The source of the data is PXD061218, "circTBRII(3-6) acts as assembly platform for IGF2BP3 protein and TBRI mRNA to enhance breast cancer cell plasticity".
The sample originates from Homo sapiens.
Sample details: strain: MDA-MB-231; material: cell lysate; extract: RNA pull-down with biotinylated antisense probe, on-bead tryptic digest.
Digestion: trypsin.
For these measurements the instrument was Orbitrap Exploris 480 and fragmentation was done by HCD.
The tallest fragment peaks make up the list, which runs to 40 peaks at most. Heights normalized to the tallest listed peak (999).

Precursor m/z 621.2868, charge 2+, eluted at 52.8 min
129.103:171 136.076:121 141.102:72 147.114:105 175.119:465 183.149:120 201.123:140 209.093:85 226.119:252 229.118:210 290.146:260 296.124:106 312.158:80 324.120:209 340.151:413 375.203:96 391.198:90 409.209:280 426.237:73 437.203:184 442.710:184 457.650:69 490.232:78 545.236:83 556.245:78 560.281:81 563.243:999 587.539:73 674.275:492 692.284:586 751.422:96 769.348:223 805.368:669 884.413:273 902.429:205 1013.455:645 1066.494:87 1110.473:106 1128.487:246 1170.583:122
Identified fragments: {"175.119": "y1+", "290.146": "y2+", "563.243": "y5+", "692.284": "y6+", "805.368": "y7+", "902.429": "y8+", "1013.455": "y9+", "1128.487": "y10+", "229.118": "b2+", "340.151": "b3+", "437.203": "b4+", "545.236": "y5-H2O+", "674.275": "y6-H2O+", "884.413": "y8-H2O+", "442.710": "y8-H2O++", "1110.473": "y10-H2O+", "201.123": "a2+", "312.158": "a3+", "409.209": "a4+", "209.093": "int. E[Dehydrated]P", "324.120": "int. DE[Dehydrated]P"}
First choice: IDE[Dehydrated]PLEGSEDR 85%
Formula: C51H80N14O22; Theoretical neutral mass: 1240.5572 Da; Bonds covered: 8 of 10; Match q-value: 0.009; Protein match: Heterogeneous nuclear ribonucleoprotein K (HNRNPK, P61978); Neutral mass: 1240.559 Da; Residues the ladder does not order: G7-E9